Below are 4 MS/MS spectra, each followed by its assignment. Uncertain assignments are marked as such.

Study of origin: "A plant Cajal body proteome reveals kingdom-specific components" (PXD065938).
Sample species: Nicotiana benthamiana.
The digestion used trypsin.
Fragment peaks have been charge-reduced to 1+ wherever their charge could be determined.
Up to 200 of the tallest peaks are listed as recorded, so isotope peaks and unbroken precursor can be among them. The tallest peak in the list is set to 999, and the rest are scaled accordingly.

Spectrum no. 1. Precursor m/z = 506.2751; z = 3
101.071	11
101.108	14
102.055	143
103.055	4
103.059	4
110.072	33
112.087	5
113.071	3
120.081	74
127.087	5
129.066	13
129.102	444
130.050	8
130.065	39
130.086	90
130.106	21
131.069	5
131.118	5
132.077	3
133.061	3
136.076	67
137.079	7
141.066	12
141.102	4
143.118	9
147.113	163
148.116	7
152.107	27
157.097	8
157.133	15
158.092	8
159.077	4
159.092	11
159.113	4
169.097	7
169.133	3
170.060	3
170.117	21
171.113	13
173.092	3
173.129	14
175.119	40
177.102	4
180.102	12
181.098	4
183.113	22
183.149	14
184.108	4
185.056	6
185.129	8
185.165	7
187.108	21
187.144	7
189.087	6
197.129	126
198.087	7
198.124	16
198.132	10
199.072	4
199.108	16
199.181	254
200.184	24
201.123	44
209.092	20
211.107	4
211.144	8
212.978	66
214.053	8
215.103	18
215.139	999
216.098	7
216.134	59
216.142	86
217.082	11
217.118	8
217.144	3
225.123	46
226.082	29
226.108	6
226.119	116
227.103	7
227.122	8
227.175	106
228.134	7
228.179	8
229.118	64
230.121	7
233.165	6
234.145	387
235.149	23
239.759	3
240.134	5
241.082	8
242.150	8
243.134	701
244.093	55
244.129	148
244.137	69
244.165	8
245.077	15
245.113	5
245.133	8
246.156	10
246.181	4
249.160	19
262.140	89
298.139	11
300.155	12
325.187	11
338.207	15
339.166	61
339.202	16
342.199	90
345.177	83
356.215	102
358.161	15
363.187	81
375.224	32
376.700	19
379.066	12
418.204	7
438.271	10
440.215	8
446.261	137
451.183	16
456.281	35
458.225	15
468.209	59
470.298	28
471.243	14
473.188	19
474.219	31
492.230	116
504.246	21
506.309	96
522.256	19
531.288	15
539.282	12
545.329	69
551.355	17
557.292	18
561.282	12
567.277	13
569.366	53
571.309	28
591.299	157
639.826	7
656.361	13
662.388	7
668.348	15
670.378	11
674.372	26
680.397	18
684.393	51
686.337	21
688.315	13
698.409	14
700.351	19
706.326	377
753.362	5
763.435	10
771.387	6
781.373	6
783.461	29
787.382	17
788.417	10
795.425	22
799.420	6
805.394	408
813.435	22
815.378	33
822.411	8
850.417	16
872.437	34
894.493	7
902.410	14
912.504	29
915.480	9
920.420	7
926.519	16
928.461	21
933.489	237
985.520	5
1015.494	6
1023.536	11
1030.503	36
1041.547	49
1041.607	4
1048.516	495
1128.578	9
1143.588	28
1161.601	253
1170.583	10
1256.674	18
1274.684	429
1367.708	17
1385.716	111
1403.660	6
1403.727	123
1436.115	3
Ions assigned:
- 101.11: immonium K
- 102.06: immonium E
- 103.06: immonium E isotope
- 129.10: y1-H2O
- 130.09: y1-NH3
- 147.11: y1
- 148.12: y1 isotope
- 173.09: y3-H2O++
- 187.11: internal-VN[Deamidated]-CO
- 189.09: internal-ES-CO
- 199.07: internal-ES-H2O
- 199.18: internal-LL-CO
- 200.18: internal-LL-CO isotope
- 201.12: internal-LD-CO
- 215.10: internal-VN[Deamidated]
- 215.14: a2
- 216.13: y2-H2O
- 216.14: a2 isotope
- 217.08: internal-ES
- 217.12: y2-NH3
- 217.14: a2 2nd isotope
- 225.12: b2-H2O
- 227.18: internal-LL
- 228.18: internal-LL isotope
- 229.12: internal-LD
- 230.12: internal-LD isotope
- 234.15: y2
- 235.15: y2 isotope
- 243.13: b2
- 244.13: internal-DK
- 244.14: b2 isotope
- 338.21: b3-H2O
- 345.18: y3-H2O
- 356.22: b3
- 358.16: internal-VEE
- 363.19: y3
- 456.28: internal-LDKV
- 458.23: internal-DKVN[Deamidated]
- 470.30: internal-LLDK
- 471.24: internal-ELLD
- 473.19: internal-N[Deamidated]VEE
- 474.22: y4-H2O
- 492.23: y4
- 591.30: y5
- 688.32: y6-H2O
- 706.33: y6
- 787.38: y7-H2O
- 805.39: y7
- 915.48: y8-H2O
- 926.52: b8
- 933.49: y8
- 1030.50: y9-H2O
- 1048.52: y9
- 1143.59: y10-H2O
- 1161.60: y10
- 1256.67: y11-H2O
- 1274.68: y11
- 1385.72: y12-H2O
- 1403.73: y12
Possible identities:
#1 LELLDKVN[Deamidated]VEESK [0.99]

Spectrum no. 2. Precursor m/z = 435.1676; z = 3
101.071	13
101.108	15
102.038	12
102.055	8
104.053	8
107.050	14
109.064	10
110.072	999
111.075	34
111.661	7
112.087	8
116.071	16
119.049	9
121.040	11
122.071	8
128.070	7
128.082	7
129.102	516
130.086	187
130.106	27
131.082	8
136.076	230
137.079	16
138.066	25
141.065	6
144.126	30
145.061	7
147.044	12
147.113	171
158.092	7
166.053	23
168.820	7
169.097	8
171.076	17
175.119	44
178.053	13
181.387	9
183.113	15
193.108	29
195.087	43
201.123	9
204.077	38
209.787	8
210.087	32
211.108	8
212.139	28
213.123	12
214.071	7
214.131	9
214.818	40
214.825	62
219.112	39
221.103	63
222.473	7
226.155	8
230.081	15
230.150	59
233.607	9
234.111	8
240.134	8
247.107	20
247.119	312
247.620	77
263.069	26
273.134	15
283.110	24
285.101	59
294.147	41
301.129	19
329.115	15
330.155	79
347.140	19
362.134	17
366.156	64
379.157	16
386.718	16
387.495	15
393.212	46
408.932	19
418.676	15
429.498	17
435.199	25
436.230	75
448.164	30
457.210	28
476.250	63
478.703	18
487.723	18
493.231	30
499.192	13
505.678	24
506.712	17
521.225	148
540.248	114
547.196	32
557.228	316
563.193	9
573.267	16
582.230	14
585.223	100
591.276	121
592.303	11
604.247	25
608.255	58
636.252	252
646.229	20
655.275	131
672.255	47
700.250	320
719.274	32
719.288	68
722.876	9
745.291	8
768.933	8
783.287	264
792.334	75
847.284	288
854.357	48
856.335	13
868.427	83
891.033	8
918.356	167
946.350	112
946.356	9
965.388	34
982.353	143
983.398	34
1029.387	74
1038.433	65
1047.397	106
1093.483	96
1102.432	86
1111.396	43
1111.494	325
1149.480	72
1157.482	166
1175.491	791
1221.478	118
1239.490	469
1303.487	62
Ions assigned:
- 101.11: immonium K
- 104.05: immonium M
- 110.07: immonium H
- 111.08: immonium H isotope
- 129.10: y1-H2O
- 130.09: y1-NH3
- 130.11: y1-H2O isotope
- 136.08: immonium Y
- 137.08: immonium Y isotope
- 147.11: y1
- 221.10: b2-CH4SO
- 285.10: b2
- 448.16: b3
- 521.23: b4-CH4SO
- 557.23: a4
- 563.19: internal-M[Oxidation]YHD
- 585.22: b4
- 604.25: y4
- 636.25: b5-CH4SO
- 672.26: a5
- 700.25: b5
- 719.27: y5
- 856.34: y6
- 1102.43: y8-CH4SO
- 1303.49: p
Possible identities:
#1 HM[Oxidation]YHDM[Dioxidation]YMK [0.30]
#2 HM[Oxidation]YHDMYM[Dioxidation]K [0.15]
Same sequence; the site is what is uncertain.

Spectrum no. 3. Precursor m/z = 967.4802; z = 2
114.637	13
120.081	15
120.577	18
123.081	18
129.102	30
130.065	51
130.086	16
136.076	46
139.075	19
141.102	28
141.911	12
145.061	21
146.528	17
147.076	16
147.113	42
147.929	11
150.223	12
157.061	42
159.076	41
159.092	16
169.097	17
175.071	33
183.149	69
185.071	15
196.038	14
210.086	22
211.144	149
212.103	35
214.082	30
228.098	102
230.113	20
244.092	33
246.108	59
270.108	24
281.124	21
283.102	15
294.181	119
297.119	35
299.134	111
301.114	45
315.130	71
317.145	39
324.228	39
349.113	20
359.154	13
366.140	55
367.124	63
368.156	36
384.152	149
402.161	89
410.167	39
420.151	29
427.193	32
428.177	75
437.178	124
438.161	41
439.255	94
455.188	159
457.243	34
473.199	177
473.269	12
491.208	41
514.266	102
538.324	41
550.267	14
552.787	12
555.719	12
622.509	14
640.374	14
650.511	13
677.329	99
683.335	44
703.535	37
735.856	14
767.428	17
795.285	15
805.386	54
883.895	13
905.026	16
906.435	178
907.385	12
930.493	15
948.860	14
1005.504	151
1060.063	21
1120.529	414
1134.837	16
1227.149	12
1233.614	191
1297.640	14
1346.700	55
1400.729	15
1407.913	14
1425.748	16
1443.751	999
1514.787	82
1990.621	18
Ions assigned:
- 120.08: immonium F
- 129.10: y1-H2O
- 130.09: y1-NH3
- 136.08: immonium Y
- 141.10: internal-AP-CO
- 147.08: a2
- 147.11: y1
- 157.06: b2-H2O
- 169.10: internal-AP
- 175.07: b2
- 183.15: internal-PL-CO
- 211.14: internal-PL
- 212.10: internal-TQ-H2O
- 230.11: internal-TQ
- 244.09: internal-N[Deamidated]GA
- 294.18: y2
- 315.13: internal-N[Deamidated]GAA
- 324.23: internal-PLI
- 384.15: internal-YGY
- 439.26: internal-PLID
- 457.24: y3
- 514.27: y4
- 538.32: internal-PLIDV
- 677.33: y5
- 805.39: y6
- 906.44: y7
- 1005.50: y8
- 1120.53: y9
- 1233.61: y10
- 1346.70: y11
- 1425.75: y12-H2O
- 1443.75: y12
- 1514.79: y13
Possible identities:
#1 SSN[Deamidated]GAAPLIDVTQYGYFK as its M+2 isotope [0.85]
#2 SSNGAAPLIDVTQYGYFK as its M+3 isotope [0.05]
Either deamidation, or the instrument picked a heavier isotope.

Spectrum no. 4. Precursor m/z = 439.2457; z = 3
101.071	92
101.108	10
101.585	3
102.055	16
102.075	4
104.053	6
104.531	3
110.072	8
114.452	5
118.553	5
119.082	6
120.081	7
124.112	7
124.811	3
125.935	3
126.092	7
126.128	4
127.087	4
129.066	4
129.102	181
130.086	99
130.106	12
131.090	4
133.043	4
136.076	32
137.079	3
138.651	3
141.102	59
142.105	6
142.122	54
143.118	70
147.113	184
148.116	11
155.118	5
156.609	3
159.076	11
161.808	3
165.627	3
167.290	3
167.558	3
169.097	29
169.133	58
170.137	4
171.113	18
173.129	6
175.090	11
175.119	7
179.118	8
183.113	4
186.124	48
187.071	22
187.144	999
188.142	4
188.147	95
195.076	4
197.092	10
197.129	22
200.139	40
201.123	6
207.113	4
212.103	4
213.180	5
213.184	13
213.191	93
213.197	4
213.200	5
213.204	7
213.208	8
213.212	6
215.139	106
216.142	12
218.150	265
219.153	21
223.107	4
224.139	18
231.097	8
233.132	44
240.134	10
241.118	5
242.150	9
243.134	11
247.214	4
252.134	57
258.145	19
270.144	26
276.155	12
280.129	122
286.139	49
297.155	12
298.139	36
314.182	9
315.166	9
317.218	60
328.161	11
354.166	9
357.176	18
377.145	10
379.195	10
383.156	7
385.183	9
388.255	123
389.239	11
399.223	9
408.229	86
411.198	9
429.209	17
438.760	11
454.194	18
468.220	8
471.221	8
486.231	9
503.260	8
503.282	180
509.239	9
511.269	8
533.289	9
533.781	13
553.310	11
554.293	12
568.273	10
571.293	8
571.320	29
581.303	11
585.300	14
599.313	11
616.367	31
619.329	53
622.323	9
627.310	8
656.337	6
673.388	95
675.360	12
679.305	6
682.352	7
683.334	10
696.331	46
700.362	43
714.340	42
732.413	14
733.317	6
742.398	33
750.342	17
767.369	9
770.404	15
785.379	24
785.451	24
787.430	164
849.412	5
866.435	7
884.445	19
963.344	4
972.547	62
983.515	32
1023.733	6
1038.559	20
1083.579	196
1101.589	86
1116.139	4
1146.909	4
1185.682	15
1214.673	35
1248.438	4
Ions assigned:
- 101.11: immonium K
- 102.06: immonium E
- 129.10: y1-H2O
- 130.09: y1-NH3
- 130.11: y1-H2O isotope
- 131.09: y1-NH3 isotope
- 143.12: internal-GL-CO
- 147.11: y1
- 148.12: y1 isotope
- 159.08: internal-DA-CO
- 171.11: internal-GL
- 187.07: internal-DA
- 187.14: a2
- 188.15: a2 isotope
- 197.13: b2-H2O
- 200.14: y2-H2O
- 201.12: y2-NH3
- 215.14: b2
- 216.14: b2 isotope
- 218.15: y2
- 219.15: y2 isotope
- 242.15: internal-AVA
- 243.13: internal-IE
- 286.14: internal-GLD
- 297.16: internal-EK[Carbamidomethyl]-H2O
- 315.17: internal-EK[Carbamidomethyl]
- 317.22: y3
- 357.18: internal-GLDA
- 388.26: y4
- 399.22: internal-LDAV
- 411.20: internal-EK[Carbamidomethyl]N-H2O
- 429.21: internal-EK[Carbamidomethyl]N
- 486.23: internal-EK[Carbamidomethyl]NG
- 503.28: y5
- 616.37: y6
- 673.39: y7
- 682.35: b6-H2O
- 683.33: b6-NH3
- 700.36: b6
- 770.40: y8-NH3
- 787.43: y8
- 972.55: y9
- 1083.58: y10-H2O
- 1101.59: y10
- 1214.67: y11
Possible identities:
#1 TIEK[Carbamidomethyl]NGLDAVAK [0.75]